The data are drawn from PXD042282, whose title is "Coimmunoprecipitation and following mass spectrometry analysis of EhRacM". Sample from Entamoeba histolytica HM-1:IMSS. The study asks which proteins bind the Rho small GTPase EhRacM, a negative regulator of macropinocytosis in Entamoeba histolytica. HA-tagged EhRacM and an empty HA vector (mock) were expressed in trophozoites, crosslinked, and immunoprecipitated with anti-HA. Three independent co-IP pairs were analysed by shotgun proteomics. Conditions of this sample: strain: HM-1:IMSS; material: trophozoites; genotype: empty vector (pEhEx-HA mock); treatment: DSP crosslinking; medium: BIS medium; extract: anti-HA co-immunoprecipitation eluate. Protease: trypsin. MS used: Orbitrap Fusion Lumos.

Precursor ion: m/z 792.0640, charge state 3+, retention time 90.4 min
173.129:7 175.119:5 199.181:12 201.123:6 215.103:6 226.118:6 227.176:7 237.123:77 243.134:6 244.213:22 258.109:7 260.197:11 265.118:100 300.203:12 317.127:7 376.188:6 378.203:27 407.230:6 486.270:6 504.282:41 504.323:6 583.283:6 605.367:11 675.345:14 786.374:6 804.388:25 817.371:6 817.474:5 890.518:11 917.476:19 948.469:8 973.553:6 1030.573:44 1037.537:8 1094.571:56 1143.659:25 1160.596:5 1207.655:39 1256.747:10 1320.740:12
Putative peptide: VDIWSVGC(cam)VAQELIEGNPPYK - probable, 90%
Formula: C107H164N26O33S; Share of listed intensity explained: 19%; Bonds covered: 6 of 20; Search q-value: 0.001; Observed mass: 2373.170 Da
Peak identities:
173.129 7 ?
175.119 5 ?
199.181 12 ?
201.123 6 ?
215.103 6 b2
226.118 6 ?
227.176 7 ?
237.123 77 ?
243.134 6 ?
244.213 22 ?
258.109 7 ?
260.197 11 ?
265.118 100 ?
300.203 12 ?
317.127 7 int VGC(cam)
376.188 6 ?
378.203 27 ?
407.230 6 y3
486.270 6 y4-H2O
504.282 41 y4
504.323 6 ?
583.283 6 b5-H2O
605.367 11 ?
675.345 14 y6
786.374 6 ?
804.388 25 y7
817.371 6 ?
817.474 5 ?
890.518 11 ?
917.476 19 y8
948.469 8 ?
973.553 6 ?
1030.573 44 ?
1037.537 8 ?
1094.571 56 ?
1143.659 25 ?
1160.596 5 ?
1207.655 39 ?
1256.747 10 ?
1320.740 12 ?
Likely also present: TYILGM(ox)VWTMILK/2 at m/z 792.93, with y2 260.197, b2 265.118, b3 378.203, y4 504.323, y5 605.367, y7 890.518, y9 1094.571, y10 1207.655, y11 1320.740